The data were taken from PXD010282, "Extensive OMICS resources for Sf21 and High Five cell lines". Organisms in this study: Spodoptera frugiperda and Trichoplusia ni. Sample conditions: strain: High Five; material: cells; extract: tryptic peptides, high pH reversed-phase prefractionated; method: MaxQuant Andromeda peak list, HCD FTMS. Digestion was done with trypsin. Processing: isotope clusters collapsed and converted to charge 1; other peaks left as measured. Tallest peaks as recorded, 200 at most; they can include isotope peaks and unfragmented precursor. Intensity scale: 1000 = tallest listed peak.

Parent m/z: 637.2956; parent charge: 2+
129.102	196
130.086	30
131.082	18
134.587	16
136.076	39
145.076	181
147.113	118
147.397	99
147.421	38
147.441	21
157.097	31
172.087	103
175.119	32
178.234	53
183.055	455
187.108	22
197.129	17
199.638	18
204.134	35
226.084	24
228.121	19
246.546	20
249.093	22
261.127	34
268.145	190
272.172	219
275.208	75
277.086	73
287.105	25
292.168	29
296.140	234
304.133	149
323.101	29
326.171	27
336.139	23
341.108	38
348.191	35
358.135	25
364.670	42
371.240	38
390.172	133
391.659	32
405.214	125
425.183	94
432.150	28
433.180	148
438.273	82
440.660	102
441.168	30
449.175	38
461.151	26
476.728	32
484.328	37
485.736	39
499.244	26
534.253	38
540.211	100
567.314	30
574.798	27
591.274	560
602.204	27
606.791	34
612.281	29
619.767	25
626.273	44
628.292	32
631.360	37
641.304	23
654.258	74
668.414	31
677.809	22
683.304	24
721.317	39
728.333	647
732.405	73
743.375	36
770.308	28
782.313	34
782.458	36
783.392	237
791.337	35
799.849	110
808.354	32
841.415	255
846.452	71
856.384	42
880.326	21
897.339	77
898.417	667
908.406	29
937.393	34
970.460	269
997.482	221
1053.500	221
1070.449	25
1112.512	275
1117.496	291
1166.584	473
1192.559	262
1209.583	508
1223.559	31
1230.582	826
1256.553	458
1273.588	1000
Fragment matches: parent at 1273.588, y8 at 728.333, y7 at 591.274, y11 at 1117.496, y10 at 970.460, y9 at 841.415, y7 2+ at 296.140, y11-CH4SO at 1053.500, a1 at 129.102, b2 at 304.133, b3 at 433.180, int. M[+15.9949]EL at 390.172, y5 at 405.214, y1 at 147.113, y8 2+ at 364.670, y10 2+ at 485.736, y6 at 534.253, y4 at 348.191, y2 at 204.134, parent-H2O 2+ at 628.292, y10-H2O 2+ at 476.728, b1 at 157.097, y1-NH3 at 130.086, b10 at 1070.449, y2-NH3 at 187.108
Matches:
- [+43.0058]-LM[+15.9949]ELHGEGGSGK	fairly confident
Modified residues: carbamylation on the N-terminus and oxidation on M2
Molecular formula: C51H84N16O20S
Intensity explained: 38%
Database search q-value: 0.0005
Measured neutral mass: 1272.577 Da